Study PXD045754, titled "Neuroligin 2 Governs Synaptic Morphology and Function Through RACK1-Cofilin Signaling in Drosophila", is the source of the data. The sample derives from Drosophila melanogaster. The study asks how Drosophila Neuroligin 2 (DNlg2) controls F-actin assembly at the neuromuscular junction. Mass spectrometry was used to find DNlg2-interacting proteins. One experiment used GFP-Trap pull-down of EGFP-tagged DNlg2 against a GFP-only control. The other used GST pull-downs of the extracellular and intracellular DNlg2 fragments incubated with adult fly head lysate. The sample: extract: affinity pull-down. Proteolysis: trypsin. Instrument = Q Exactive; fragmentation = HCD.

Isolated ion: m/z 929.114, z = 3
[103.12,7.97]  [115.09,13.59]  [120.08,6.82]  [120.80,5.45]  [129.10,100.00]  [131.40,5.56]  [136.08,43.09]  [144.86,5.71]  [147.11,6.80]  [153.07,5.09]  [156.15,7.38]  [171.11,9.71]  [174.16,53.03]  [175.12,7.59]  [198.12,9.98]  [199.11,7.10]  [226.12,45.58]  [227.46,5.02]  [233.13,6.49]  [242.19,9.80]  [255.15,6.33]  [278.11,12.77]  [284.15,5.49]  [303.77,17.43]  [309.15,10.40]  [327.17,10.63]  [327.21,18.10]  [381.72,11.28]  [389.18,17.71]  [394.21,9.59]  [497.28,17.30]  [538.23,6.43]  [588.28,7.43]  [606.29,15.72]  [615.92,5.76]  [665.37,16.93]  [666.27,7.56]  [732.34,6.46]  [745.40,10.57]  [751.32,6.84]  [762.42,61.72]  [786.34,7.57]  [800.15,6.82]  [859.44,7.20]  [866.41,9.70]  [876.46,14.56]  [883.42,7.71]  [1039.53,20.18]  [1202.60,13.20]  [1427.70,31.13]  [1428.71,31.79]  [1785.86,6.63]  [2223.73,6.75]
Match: QPAPQTPYYNPTPQYYNPPAPQPR (0.90)
Chemical formula: C129H181N33O37
Monoisotopic mass: 2784.3296 Da
Cleavages seen: 11 of 23
Species: Drosophila melanogaster
Precursor neutral mass: 2784.320 Da
Order not shown by the fragments: Q1-P2, A3-P4, Q5-Y8, Y9-T12, P13-Q14, P19-A20, P21-P23
Peaks accounted for: 136.08 (imm Y) | 171.11 (int(TP-CO)) | 175.12 (y_1) | 198.12 (a_2) | 199.11 (int(TP)) | 226.12 (b_2) | 255.15 (y_2-NH3) | 278.11 (int(YN)) | 309.15 (int(NPP)) | 327.17 (int(PQT)) | 381.72 (y_7^2) | 389.18 (int(PQY)) | 394.21 (b_4) | 497.28 (y_4) | 538.23 (int(PYYN)) | 606.29 (b_6-NH3) | 665.37 (y_6) | 762.42 (y_7) | 859.44 (y_8-NH3) | 876.46 (y_8) | 883.42 (b_8) | 1039.53 (y_9) | 1202.60 (y_10) | 1427.70 (y_12) | 1428.71 (y_12 M+1)